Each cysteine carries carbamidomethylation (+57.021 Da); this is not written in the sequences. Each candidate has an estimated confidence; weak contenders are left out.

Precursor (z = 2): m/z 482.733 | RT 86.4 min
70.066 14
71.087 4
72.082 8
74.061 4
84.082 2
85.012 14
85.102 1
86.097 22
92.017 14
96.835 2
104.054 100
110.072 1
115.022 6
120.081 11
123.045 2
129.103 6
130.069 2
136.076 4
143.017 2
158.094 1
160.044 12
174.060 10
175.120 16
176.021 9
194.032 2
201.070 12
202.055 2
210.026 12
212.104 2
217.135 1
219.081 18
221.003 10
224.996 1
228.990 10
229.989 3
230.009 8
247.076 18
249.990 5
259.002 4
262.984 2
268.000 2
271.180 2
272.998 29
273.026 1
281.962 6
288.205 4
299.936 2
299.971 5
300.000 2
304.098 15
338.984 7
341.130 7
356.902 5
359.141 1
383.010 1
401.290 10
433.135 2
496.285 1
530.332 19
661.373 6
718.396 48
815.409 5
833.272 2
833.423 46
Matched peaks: 175.120 [y1], 288.205 [y2], 401.290 [y3], 530.332 [y4], 661.373 [y5], 718.396 [y6], 833.423 [y7], 247.076 [b2], 304.098 [b3], 158.094 [y1-NH3], 271.180 [y2-NH3], 815.409 [y7-H2O], 219.081 [a2], 86.097 [imm. L/I], 104.054 [imm. M]
Candidates: {"MDGMELLR": 0.99}
PTMs: none
Formula: C39H69N11O13S2
Matched intensity: 55%
Backbone bonds with an ion: 7 of 7
Precursor neutral mass: 963.451 Da

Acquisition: Proteolysis was carried out with trypsin. Instrument used: Q Exactive.